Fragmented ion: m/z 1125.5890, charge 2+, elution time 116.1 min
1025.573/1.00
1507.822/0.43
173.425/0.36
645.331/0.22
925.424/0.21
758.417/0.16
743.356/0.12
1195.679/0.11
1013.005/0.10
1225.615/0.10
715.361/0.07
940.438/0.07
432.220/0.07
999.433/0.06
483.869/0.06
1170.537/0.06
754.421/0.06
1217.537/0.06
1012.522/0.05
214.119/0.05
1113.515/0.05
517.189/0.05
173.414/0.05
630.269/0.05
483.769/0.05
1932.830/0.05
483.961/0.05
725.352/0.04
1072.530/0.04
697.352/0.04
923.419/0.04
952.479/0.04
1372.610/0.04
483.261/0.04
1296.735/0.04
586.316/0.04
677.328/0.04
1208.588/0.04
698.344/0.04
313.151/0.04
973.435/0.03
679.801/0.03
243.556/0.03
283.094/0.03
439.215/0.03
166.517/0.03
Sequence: IIGN[Deamidated]GSAEPNTGIPGIIGGVGAER (prob. 75%)
Fragment assignments:
int. GGV 214.12
int. PNT 313.15
y4 432.22
b5-NH3 439.22
y7 645.33
a8 715.36
b8-H2O 725.35
b8 743.36
y16²⁺ 754.42
y8 758.42
y11 1025.57
y13 1195.68
b13-NH3 1208.59
b13 1225.62
y14 1296.74
y16 1507.82

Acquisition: Experimental condition: material: cell lysate; treatment: vehicle (DMSO); time: 4 h. The enzyme used for digestion was trypsin. Source instrument: Orbitrap Fusion.